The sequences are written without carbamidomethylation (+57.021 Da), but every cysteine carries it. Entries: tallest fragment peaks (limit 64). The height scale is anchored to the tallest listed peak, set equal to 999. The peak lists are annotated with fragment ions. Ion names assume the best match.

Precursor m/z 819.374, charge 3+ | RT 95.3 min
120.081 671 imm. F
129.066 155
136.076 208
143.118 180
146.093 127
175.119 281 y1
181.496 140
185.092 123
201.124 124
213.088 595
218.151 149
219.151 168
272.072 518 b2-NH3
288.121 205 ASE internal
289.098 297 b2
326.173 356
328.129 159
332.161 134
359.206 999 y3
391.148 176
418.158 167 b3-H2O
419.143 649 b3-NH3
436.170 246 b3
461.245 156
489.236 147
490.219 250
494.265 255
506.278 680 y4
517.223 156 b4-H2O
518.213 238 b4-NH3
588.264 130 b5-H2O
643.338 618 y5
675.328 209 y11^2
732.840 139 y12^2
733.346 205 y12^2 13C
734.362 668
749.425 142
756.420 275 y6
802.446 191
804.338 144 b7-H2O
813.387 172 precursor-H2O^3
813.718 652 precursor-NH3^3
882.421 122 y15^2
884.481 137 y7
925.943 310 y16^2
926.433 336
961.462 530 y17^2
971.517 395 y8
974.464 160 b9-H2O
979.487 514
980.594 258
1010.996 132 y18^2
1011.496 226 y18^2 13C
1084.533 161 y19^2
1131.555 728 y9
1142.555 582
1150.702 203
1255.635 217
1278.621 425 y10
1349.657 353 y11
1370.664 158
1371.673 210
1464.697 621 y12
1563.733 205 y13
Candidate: QCFVASEAVDAFCSQLHFPSR - 0.99
PTMs: only the fixed ones; Formula: C107H158N30O33S2; Theoretical neutral mass: 2455.1049 Da; Matched intensity: 63%; Bonds covered: 17 of 20; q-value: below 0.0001; Protein: DEP domain-containing protein (TGME49_277790, S8G1F7); Protein positions: 631-651; Organism: Toxoplasma gondii; Observed mass: 2455.100 Da; Residues whose order the peaks leave open: Q1-C2, E7-A8, P19-S20

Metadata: This sample is of Toxoplasma gondii ME49 origin. The protease used was trypsin. Spectra from Orbitrap Eclipse.